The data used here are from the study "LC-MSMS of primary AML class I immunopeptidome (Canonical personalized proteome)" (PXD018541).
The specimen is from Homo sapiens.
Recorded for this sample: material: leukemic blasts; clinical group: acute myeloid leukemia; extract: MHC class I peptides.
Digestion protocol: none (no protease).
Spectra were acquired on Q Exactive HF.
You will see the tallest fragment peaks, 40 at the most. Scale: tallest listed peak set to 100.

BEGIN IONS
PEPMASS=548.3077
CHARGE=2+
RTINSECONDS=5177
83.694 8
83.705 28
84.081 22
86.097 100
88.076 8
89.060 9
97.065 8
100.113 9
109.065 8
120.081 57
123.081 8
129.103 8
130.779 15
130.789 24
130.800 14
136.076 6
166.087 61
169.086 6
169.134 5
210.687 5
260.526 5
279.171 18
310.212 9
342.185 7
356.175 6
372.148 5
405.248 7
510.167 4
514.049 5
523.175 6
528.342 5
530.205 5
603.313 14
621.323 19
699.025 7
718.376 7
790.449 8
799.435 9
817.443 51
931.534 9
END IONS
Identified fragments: {"K-NH3 immonium": 84.081, "L/I immonium": 86.097, "F immonium": 120.081, "Y immonium": 136.076, "y1": 166.087, "y2": 279.171, "internal-PVL": 310.212, "b3": 405.248, "b5-H2O": 603.313, "b5": 621.323, "b6": 718.376, "b7-H2O": 799.435, "b7": 817.443}
Possible peptides:
1. KYIESPVLF, probability 0.99
Chemical formula: C54H82N10O14
Theoretical neutral mass: 1094.6012 Da
Precursor error: -0.3 ppm
Intensity explained: 62%
Protein match: Tubulin--tyrosine ligase-like protein 12 (TTLL12, Q14166)
Location: 451-459
Order not fixed by the main ion series: K1-I3, E4-S5